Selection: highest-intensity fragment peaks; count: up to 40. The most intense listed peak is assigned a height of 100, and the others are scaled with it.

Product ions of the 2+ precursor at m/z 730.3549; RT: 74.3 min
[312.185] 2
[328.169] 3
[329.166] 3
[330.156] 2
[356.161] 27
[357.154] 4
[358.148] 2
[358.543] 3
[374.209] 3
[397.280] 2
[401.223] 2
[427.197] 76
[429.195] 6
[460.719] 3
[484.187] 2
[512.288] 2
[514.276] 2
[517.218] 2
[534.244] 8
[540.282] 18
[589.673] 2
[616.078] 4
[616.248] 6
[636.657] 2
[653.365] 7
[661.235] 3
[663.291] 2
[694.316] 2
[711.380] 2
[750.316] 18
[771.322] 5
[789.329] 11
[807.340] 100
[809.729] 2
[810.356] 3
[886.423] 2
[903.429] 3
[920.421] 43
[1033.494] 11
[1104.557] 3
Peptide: C(pyrocam)LVALLGSENDGTK
How sure: favoured
Observed mass: 1458.695 Da
Peak annotations: 328.169: a3, 356.161: b3, 397.280: internal-LVAL, 427.197: b4, 460.719: y9++, 512.288: a5, 517.218: y5-NH3, 534.244: y5, 540.282: b5, 653.365: b6, 663.291: y6, 750.316: y7, 789.329: y8-H2O, 807.340: y8, 920.421: y9, 1033.494: y10, 1104.557: y11

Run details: The sample: organism: Macaca fascicularis; material: sperm. The digesting enzyme was trypsin. The mass spectrometer used for acquisition was timsTOF Pro.